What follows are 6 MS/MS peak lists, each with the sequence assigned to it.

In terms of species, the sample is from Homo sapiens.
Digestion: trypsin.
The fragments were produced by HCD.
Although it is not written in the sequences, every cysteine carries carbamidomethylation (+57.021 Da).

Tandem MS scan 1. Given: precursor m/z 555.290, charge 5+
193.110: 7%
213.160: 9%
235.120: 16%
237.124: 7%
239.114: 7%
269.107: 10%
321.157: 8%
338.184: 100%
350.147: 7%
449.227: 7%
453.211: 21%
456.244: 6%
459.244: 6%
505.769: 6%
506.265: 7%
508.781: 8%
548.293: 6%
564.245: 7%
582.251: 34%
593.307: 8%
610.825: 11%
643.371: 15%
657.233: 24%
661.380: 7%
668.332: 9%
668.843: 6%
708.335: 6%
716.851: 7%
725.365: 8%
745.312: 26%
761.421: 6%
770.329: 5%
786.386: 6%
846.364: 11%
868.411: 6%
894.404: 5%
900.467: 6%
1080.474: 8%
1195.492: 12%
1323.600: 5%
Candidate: VIQTHPHANKLPLKDSFTYEDYR
Reliability: probable
Elemental formula: C126H190N34O37
Species: Homo sapiens
Explained peaks:
193.110: 7% none
213.160: 9% b2
235.120: 16% int. HP
237.124: 7% none
239.114: 7% int. TH
269.107: 10% none
321.157: 8% y2-17
338.184: 100% y2
350.147: 7% none
449.227: 7% none
453.211: 21% y3
456.244: 6% none
459.244: 6% none
505.769: 6% none
506.265: 7% none
508.781: 8% none
548.293: 6% int. PHANK
564.245: 7% y4-18
582.251: 34% y4
593.307: 8% none
610.825: 11% none
643.371: 15% none
657.233: 24% none
661.380: 7% int. PHANKL
668.332: 9% none
668.843: 6% none
708.335: 6% none
716.851: 7% none
725.365: 8% none
745.312: 26% y5
761.421: 6% none
770.329: 5% none
786.386: 6% none
846.364: 11% y6
868.411: 6% none
894.404: 5% none
900.467: 6% none
1080.474: 8% y8
1195.492: 12% y9
1323.600: 5% y10

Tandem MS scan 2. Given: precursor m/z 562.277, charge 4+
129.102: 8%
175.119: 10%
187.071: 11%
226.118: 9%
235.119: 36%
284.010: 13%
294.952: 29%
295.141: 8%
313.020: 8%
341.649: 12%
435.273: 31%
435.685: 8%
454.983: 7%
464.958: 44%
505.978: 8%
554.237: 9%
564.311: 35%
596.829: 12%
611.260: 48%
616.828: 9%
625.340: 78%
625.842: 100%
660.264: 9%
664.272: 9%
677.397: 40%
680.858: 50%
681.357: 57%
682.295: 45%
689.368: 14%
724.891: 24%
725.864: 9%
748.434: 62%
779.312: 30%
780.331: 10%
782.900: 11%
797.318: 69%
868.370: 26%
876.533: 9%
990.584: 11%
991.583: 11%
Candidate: HPGDFGADAQGAMNKALELFR via the M+1 peak
Reliability: probable
Elemental formula: C98H149N29O30S
Species: Homo sapiens
Explained peaks:
129.102: 8% none
175.119: 10% y1
187.071: 11% int. AD
226.118: 9% none
235.119: 36% b2
284.010: 13% none
294.952: 29% none
295.141: 8% none
313.020: 8% none
341.649: 12% b7^2
435.273: 31% y3
435.685: 8% none
454.983: 7% none
464.958: 44% none
505.978: 8% none
554.237: 9% b5
564.311: 35% y4
596.829: 12% y10^2
611.260: 48% b6
616.828: 9% y11-17^2
625.340: 78% y11^2
625.842: 100% y11^2 13C
660.264: 9% none
664.272: 9% b7-18
677.397: 40% y5
680.858: 50% y12-17^2
681.357: 57% y12-17^2 13C
682.295: 45% b7
689.368: 14% y12^2
724.891: 24% y13^2
725.864: 9% none
748.434: 62% y6
779.312: 30% b8-18
780.331: 10% none
782.900: 11% none
797.318: 69% b8
868.370: 26% b9
876.533: 9% y7
990.584: 11% y8
991.583: 11% y8 13C

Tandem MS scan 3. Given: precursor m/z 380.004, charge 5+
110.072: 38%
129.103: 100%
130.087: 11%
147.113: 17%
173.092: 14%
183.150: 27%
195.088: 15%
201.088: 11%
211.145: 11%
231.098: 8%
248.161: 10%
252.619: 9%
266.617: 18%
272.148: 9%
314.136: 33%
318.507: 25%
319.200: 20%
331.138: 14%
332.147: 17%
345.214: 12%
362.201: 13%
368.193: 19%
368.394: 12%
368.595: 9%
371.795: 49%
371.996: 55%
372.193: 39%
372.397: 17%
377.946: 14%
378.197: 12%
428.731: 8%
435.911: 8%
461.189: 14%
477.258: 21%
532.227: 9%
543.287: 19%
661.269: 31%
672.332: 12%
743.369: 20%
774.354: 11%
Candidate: GHHEAEIK(ac)PLAQSHATK
Reliability: probable
Elemental formula: C82H130N26O26
Species: Homo sapiens
Explained peaks:
110.072: 38% Imm-H
129.103: 100% y1-18
130.087: 11% y1-17
147.113: 17% y1
173.092: 14% none
183.150: 27% none
195.088: 15% b2
201.088: 11% none
211.145: 11% none
231.098: 8% b4^2
248.161: 10% y2
252.619: 9% none
266.617: 18% b5^2
272.148: 9% y5^2
314.136: 33% b3-18
318.507: 25% none
319.200: 20% y3
331.138: 14% b6^2
332.147: 17% b3
345.214: 12% none
362.201: 13% none
368.193: 19% none
368.394: 12% none
368.595: 9% y16^5
371.795: 49% none
371.996: 55% none
372.193: 39% none
372.397: 17% none
377.946: 14% none
378.197: 12% none
428.731: 8% none
435.911: 8% none
461.189: 14% b4
477.258: 21% none
532.227: 9% b5
543.287: 19% y5
661.269: 31% b6
672.332: 12% none
743.369: 20% none
774.354: 11% b7

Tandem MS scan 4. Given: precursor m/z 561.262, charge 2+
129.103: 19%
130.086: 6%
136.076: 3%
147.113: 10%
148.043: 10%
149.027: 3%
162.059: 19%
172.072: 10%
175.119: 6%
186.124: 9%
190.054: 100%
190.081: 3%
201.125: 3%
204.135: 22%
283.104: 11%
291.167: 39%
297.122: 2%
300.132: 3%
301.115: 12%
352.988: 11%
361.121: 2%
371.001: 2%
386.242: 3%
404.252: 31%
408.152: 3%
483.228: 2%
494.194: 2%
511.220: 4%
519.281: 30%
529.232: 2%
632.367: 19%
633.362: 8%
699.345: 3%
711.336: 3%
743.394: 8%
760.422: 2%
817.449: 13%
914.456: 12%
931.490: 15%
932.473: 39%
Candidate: (carb)-M(ox)NGQLDLSGK
Reliability: probable
Elemental formula: C44H76N14O18S
Species: Homo sapiens
Explained peaks:
129.103: 19% y1-18
130.086: 6% y1-17
136.076: 3% none
147.113: 10% y1
148.043: 10% none
149.027: 3% none
162.059: 19% none
172.072: 10% int. NG
175.119: 6% none
186.124: 9% y2-18
190.054: 100% none
190.081: 3% none
201.125: 3% int. LS
204.135: 22% y2
283.104: 11% none
291.167: 39% y3
297.122: 2% none
300.132: 3% int. NGQ
301.115: 12% none
352.988: 11% none
361.121: 2% none
371.001: 2% none
386.242: 3% y4-18
404.252: 31% y4
408.152: 3% none
483.228: 2% none
494.194: 2% none
511.220: 4% none
519.281: 30% y5
529.232: 2% none
632.367: 19% y6
633.362: 8% none
699.345: 3% none
711.336: 3% none
743.394: 8% y7-17
760.422: 2% y7
817.449: 13% y8
914.456: 12% y9-17
931.490: 15% y9
932.473: 39% none

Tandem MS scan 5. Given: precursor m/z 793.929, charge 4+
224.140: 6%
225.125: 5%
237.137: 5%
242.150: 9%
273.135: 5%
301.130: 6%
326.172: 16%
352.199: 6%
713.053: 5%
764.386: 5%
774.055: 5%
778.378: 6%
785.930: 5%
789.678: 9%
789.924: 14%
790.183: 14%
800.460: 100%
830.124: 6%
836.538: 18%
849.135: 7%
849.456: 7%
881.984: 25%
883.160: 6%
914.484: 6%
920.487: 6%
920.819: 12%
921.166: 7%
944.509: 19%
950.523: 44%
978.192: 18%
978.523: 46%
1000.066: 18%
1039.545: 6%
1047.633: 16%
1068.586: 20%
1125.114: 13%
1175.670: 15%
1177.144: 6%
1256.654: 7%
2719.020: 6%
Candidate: QLTANTGHTIHVHYPGNRQPNPPLILQR
Reliability: probable
Elemental formula: C140H222N46O39
Species: Homo sapiens
Explained peaks:
224.140: 6% b2-18
225.125: 5% b2-17
237.137: 5% int. HV
242.150: 9% b2
273.135: 5% int. HY-28
301.130: 6% int. HY
326.172: 16% b3-17
352.199: 6% int. HTI
713.053: 5% none
764.386: 5% none
774.055: 5% none
778.378: 6% none
785.930: 5% none
789.678: 9% precursor-17^4
789.924: 14% precursor-17^4 13C
790.183: 14% none
800.460: 100% y14^2
830.124: 6% none
836.538: 18% y7
849.135: 7% none
849.456: 7% none
881.984: 25% y15^2
883.160: 6% none
914.484: 6% none
920.487: 6% y24^3
920.819: 12% y24^3 13C
921.166: 7% none
944.509: 19% none
950.523: 44% y16^2
978.192: 18% none
978.523: 46% none
1000.066: 18% y17^2
1039.545: 6% none
1047.633: 16% y9
1068.586: 20% y18^2
1125.114: 13% y19^2
1175.670: 15% none
1177.144: 6% none
1256.654: 7% b12-17
2719.020: 6% none

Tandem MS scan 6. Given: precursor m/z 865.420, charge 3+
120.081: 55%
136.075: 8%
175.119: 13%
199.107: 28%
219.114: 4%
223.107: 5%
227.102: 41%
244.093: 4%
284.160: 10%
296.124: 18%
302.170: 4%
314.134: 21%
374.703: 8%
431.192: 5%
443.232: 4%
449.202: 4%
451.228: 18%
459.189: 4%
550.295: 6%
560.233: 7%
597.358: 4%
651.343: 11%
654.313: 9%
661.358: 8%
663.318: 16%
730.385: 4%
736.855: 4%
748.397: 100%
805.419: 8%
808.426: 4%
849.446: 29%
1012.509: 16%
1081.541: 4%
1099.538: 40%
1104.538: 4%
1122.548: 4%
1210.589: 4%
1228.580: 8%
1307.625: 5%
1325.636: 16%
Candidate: TSLLM(ox)VFADGAFPESYTPTVFER
Reliability: secure
Elemental formula: C119H176N26O37S
Species: Homo sapiens
Explained peaks:
120.081: 55% Imm-F
136.075: 8% Imm-Y
175.119: 13% y1
199.107: 28% int. TP
219.114: 4% int. FA
223.107: 5% none
227.102: 41% int. PE
244.093: 4% int. ADG
284.160: 10% b3-18
296.124: 18% int. PES-18
302.170: 4% b3
314.134: 21% int. PES
374.703: 8% y6^2
431.192: 5% none
443.232: 4% none
449.202: 4% int. SYTP
451.228: 18% y3
459.189: 4% none
550.295: 6% y4
560.233: 7% none
597.358: 4% b6-64
651.343: 11% y5
654.313: 9% y11-18^2
661.358: 8% b6
663.318: 16% y11^2
730.385: 4% y6-18
736.855: 4% y12^2
748.397: 100% y6
805.419: 8% none
808.426: 4% b7
849.446: 29% y7
1012.509: 16% y8
1081.541: 4% none
1099.538: 40% y9
1104.538: 4% b11-18
1122.548: 4% b11
1210.589: 4% none
1228.580: 8% y10
1307.625: 5% y11-18
1325.636: 16% y11